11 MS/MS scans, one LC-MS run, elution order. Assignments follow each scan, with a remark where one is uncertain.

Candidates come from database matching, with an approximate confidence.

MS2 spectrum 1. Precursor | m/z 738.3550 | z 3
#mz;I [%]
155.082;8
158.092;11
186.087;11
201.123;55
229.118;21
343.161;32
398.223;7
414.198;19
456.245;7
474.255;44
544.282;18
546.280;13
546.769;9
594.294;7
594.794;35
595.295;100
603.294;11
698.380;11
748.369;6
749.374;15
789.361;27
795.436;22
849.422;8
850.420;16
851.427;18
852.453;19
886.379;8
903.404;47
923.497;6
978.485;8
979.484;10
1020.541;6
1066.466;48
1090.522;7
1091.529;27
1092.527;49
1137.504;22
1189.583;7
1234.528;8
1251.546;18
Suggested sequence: GEGGPP[Oxidation]GAAGPAGGSGPAGPP[Oxidation]GPQGVK
Confidence in the match: very low, 30%
Other candidates: -
Precursor neutral mass: 2212.043 Da
Ion assignments: [(795.436, "y8"), (852.453, "y9"), (698.380, "y7"), (398.223, "y8++"), (923.497, "y10"), (1020.541, "y11")]

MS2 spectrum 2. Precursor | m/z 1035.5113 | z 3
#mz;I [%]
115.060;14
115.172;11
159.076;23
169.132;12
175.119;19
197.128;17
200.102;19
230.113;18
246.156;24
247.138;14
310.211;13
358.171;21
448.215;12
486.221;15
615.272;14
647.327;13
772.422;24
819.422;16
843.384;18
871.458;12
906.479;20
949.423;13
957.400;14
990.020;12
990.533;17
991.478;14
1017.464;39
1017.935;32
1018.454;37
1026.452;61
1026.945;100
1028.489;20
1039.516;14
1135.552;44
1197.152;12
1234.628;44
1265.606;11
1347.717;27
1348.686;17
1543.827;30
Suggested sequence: SAAQQELDGKPAS[Phospho]PTPVIVTSQTANKEEK
Confidence in the match: medium, 80%
Other candidates: -
Precursor neutral mass: 3103.512 Da
Ion assignments: [(1135.552, "y10"), (1234.628, "y11"), (1543.827, "y14"), (1347.717, "y12"), (772.422, "y14++"), (159.076, "b2"), (358.171, "b4"), (1028.489, "b10"), (230.113, "b3"), (843.384, "b8"), (819.422, "y7"), (486.221, "int QELD"), (615.272, "b6"), (647.327, "y5"), (310.211, "int PVI"), (871.458, "y16++"), (990.020, "y19-H3PO4++"), (1265.606, "b13-H3PO4")]

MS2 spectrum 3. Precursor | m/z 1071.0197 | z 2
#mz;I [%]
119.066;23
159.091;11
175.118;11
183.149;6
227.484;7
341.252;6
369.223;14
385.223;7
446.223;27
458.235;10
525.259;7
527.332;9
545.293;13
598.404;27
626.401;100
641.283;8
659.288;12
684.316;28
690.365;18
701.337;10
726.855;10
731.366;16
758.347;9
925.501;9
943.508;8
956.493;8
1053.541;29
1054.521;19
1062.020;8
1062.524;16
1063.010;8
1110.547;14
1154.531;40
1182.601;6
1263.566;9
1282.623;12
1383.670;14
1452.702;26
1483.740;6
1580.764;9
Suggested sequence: N[Deamidated]ALTEEVTKPTGSTADQSYK
Confidence in the match: fairly high, 85%
Other candidates: -
Modifications: deamidation on N1; Calculated mass: 2140.0172 Da; Explained intensity: 21%; Precursor neutral mass: 2140.025 Da
Ion assignments: [(1154.531, "y11"), (1062.524, "p-H2O++ M+1"), (1383.670, "y13"), (659.288, "b6"), (1282.623, "y12"), (758.347, "b7"), (641.283, "b6-H2O"), (1062.020, "p-H2O++"), (525.259, "y4"), (1483.740, "b15-H2O")]

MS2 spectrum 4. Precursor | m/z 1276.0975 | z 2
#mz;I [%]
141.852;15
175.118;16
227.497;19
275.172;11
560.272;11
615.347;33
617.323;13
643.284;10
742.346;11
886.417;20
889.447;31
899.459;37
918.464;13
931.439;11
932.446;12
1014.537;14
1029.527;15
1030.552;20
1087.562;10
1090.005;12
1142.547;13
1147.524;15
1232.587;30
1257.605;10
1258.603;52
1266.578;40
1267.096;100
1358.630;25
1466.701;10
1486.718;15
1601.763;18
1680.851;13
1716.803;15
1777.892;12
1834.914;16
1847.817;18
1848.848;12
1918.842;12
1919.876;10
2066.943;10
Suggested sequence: QKDIFAMDDKSENEPIENEAAR picked at isotope +1
Confidence in the match: high, 99%
Other candidates: -
Modifications: none; Calculated mass: 2549.1704 Da; Explained intensity: 44%; Precursor neutral mass: 2550.180 Da (M+1 peak)
Ion assignments: [(1267.096, "p-NH3++"), (1266.578, "p-H2O++"), (899.459, "y8"), (1358.630, "y12"), (1847.817, "y16"), (1601.763, "y14"), (175.118, "y1"), (1486.718, "y13"), (1147.524, "y20++"), (1142.547, "y10"), (1918.842, "y17"), (1090.005, "y19++"), (560.272, "y5"), (931.439, "b16++")]

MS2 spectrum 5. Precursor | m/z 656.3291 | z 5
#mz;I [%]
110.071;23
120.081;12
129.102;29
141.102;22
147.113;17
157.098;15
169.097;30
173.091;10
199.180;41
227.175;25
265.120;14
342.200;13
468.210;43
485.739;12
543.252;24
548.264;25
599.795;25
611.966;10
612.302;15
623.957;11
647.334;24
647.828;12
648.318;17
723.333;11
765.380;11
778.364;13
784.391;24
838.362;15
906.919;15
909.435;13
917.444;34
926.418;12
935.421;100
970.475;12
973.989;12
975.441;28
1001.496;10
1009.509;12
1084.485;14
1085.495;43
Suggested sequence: GVPAPGPTPAHSSPELGHSPVAGGLAPDMSDKDK picked at isotope +1
Confidence in the match: low, 60%
Other candidates: -
Precursor neutral mass: 3276.609 Da (M+1 peak)
Ion assignments: [(935.421, "y8"), (468.210, "y8++"), (129.102, "a2"), (110.071, "imm(H)"), (147.113, "y1"), (838.362, "y7"), (157.098, "b2"), (723.333, "y6")]

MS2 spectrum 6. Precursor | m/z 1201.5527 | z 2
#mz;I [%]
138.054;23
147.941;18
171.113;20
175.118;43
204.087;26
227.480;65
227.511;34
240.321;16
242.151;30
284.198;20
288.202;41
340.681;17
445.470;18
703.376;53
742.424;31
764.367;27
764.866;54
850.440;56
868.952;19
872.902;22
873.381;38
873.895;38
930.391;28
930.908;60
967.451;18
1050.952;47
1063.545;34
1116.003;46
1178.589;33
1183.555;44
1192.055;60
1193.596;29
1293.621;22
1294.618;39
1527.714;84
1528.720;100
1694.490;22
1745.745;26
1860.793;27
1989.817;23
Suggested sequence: AVLQEN[Deamidated]GC[Carbamidomethyl]PHDDNVFSQAELR picked at isotope +2
Confidence in the match: fairly high, 90%
Other candidates: -
Modifications: deamidation on N6 and carbamidomethylation on C8; Calculated mass: 2399.0812 Da; Explained intensity: 55%; Precursor neutral mass: 2401.091 Da (M+2 peak)
Ion assignments: [(1528.720, "y13 M+1"), (1527.714, "y13"), (1192.055, "p-NH3++"), (850.440, "y7"), (764.866, "y13++ M+1"), (703.376, "y6"), (175.118, "y1"), (288.202, "y2"), (1294.618, "y11 M+1"), (873.381, "b8"), (1063.545, "y9"), (1178.589, "y10"), (242.151, "int LQ"), (930.391, "y16++"), (764.367, "y13++"), (1293.621, "y11"), (872.902, "y15++"), (284.198, "b3"), (171.113, "b2")]

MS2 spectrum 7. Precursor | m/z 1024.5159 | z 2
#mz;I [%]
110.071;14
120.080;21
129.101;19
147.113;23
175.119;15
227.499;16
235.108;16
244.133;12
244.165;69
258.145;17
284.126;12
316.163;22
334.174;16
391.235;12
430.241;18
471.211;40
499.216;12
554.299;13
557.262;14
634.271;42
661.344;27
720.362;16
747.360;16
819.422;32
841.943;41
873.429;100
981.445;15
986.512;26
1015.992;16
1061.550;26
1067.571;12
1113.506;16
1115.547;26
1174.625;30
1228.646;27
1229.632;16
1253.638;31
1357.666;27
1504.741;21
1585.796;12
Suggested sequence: VSFLDKEIEIPDASQVEK picked at isotope +1
Confidence in the match: medium, 70%
Other candidates: -
Precursor neutral mass: 2047.017 Da (M+1 peak)
Ion assignments: [(873.429, "y8"), (819.422, "b7"), (1174.625, "b10"), (1228.646, "y11"), (1357.666, "y12"), (661.344, "y6"), (986.512, "y9"), (1115.547, "y10"), (1061.550, "b9"), (147.113, "y1"), (316.163, "b3-H2O"), (120.080, "imm(F)"), (129.101, "y1-H2O"), (258.145, "y2-H2O"), (334.174, "b3"), (720.362, "b13-H2O++"), (235.108, "int SF"), (499.216, "int PDASQ")]

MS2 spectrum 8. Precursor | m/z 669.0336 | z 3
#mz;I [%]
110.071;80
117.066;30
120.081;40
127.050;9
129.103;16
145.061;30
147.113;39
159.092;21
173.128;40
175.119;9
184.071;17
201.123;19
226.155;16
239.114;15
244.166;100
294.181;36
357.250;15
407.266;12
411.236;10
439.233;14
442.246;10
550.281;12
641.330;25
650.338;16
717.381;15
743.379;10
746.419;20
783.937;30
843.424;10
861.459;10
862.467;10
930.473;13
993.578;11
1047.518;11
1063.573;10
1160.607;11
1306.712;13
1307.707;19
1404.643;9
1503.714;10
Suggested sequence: SLTHPPLHESVTWIIFK
Confidence in the match: high, 99%
Other candidates: -
Modifications: none; Calculated mass: 2004.0833 Da; Explained intensity: 56%; Precursor neutral mass: 2004.079 Da; Termini: one end was not made by the enzyme
Ion assignments: [(110.071, "imm(H)"), (173.128, "a2"), (120.081, "imm(F)"), (147.113, "y1"), (294.181, "y2"), (783.937, "y13++"), (641.330, "b12-H2O++"), (159.092, "imm(W)"), (746.419, "b7"), (201.123, "b2"), (650.338, "b12++"), (129.103, "y1-H2O"), (239.114, "int TH"), (439.233, "b4"), (407.266, "y3"), (550.281, "b10++"), (993.578, "y8"), (743.379, "b13++"), (442.246, "b8++"), (411.236, "a4")]

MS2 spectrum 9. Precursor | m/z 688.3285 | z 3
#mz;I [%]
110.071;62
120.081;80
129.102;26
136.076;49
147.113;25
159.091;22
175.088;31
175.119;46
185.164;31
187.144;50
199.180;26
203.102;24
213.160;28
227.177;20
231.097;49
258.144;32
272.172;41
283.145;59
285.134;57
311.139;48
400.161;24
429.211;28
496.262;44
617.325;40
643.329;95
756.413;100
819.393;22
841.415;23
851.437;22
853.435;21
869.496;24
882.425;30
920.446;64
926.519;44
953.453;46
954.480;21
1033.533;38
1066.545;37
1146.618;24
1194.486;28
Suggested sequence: FHDYLGDSW[Oxidation]GILFSHPR
Confidence in the match: medium, 70%
Other candidates: -
Precursor neutral mass: 2061.964 Da
Ion assignments: [(756.413, "y6"), (643.329, "y5"), (120.081, "imm(F)"), (110.071, "imm(H)"), (285.134, "b2"), (136.076, "imm(Y)"), (175.119, "y1"), (926.519, "y8"), (496.262, "y4"), (272.172, "y2"), (1194.486, "b10"), (199.180, "int IL-CO"), (400.161, "b3"), (869.496, "y7"), (159.091, "imm(W)"), (227.177, "int IL")]

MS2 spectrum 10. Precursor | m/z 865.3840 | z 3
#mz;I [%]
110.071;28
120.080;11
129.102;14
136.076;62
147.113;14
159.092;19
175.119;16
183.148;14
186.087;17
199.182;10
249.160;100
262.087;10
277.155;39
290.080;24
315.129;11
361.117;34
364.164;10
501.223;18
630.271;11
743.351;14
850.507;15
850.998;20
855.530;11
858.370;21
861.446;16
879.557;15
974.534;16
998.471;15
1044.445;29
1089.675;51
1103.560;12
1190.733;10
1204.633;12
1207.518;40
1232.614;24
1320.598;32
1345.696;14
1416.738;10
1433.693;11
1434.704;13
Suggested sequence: YIMSNSGDYEILYWDIEHGC[Carbamidomethyl]K picked at isotope +1
Confidence in the match: fairly high, 95%
Other candidates: -
Modifications: carbamidomethylation on C20; Calculated mass: 2592.1301 Da; Explained intensity: 55%; Precursor neutral mass: 2593.130 Da (M+1 peak)
Ion assignments: [(249.160, "a2"), (136.076, "imm(Y)"), (1207.518, "y9"), (277.155, "b2"), (1320.598, "y10"), (1044.445, "y8"), (110.071, "imm(H)"), (858.370, "y7"), (159.092, "imm(W)"), (501.223, "y4"), (147.113, "y1"), (743.351, "y6"), (129.102, "y1-H2O"), (1434.704, "y11 M+1"), (1433.693, "y11"), (630.271, "y5"), (364.164, "y3")]

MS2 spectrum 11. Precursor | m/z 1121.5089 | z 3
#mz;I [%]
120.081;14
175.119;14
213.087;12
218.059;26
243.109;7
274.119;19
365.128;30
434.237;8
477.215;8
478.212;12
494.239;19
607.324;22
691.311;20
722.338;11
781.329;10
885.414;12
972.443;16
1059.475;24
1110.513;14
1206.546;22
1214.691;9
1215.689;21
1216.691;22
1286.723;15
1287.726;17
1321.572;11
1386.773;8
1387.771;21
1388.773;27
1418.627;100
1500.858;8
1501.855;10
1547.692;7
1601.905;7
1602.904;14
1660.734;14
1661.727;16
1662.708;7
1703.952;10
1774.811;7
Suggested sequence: GC[Carbamidomethyl]FLYGTPTMFVDVLNQPDFSSYDISTMR picked at isotope +1
Confidence in the match: low, 40%
Other candidates: GC[Carbamidomethyl]FLYGTPTMFVDVLN[Deamidated]QPDFSSYDISTMR (very low, 30%); GC[Carbamidomethyl]FLYGTPTMFVDVLNQ[Deamidated]PDFSSYDISTMR (very low, 20%)
Precursor neutral mass: 3361.505 Da (M+1 peak)
Ion assignments (first sequence): [(1418.627, "y12"), (365.128, "b3"), (218.059, "b2"), (1059.475, "y9"), (607.324, "y5"), (1206.546, "y10"), (691.311, "int PTMFVD"), (494.239, "y4"), (972.443, "y8"), (1661.727, "y14 M+1"), (175.119, "y1"), (1660.734, "y14"), (120.081, "imm(F)"), (478.212, "b4"), (213.087, "int PD"), (885.414, "y7"), (1321.572, "y11"), (781.329, "b7-H2O"), (477.215, "y4-NH3"), (243.109, "int NQ")]

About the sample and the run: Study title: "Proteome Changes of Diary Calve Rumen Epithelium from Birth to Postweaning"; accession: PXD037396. The sample material stems from Bos taurus. The sample: strain: Holstein; material: rumen epithelium. Peptides were generated by digestion with trypsin. Fragmentation was carried out by HCD, with Q Exactive HF as the instrument.